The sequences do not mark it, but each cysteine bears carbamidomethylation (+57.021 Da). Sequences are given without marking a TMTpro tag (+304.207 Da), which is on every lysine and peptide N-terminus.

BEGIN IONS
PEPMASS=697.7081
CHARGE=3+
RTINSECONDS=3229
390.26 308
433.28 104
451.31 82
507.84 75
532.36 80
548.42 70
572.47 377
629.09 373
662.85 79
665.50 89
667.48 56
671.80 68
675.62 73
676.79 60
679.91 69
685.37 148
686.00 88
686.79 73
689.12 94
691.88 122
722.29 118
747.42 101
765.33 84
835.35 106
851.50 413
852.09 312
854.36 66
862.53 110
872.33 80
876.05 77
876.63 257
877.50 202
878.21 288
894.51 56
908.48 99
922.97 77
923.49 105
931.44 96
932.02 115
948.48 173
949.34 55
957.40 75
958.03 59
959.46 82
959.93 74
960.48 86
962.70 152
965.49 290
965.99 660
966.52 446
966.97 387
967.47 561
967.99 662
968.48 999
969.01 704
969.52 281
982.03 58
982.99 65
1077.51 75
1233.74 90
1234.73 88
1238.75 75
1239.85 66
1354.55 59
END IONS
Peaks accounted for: 390.26: y3, 507.84: b3(2+), 572.47: b4(2+), 629.09: b5(2+), 685.37: b6(2+), 691.88: parent-H2O(3+), 722.29: y6, 765.33: b7(2+), 835.35: y7, 851.50: b9(2+) or b2, 908.48: b10(2+), 931.44: y8-NH3, 948.48: y8, 949.34: y8 iso1, 959.46: b11(2+), 1077.51: y9, 1238.75: b5-H2O, 1239.85: b5-H2O iso1, 1354.55: y11
Leading candidate: KNYELLCGDNTR [near certain, 99%]
Modified residues: only the fixed ones; Theoretical neutral mass: 2090.1076 Da; Error: -2.4 ppm; Cleavages seen: 9 of 11; Species: Bos taurus; Precursor neutral mass: 2090.102 Da

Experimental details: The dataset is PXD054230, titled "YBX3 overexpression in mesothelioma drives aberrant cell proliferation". The biological material was derived from Homo sapiens. OOPS (AGPC phase partition) interfaces and inputs solubilised in RapiGest, reduced, alkylated, trypsin digested, TMTpro labelled, high-pH reverse-phase fractionated; nano-LC C18 on Orbitrap Eclipse, DDA with TMT MS2/MS3. Proteins were proteolysed with trypsin. Which fragmentation method? CID. Fragment m/z values are accurate only to about 0.5.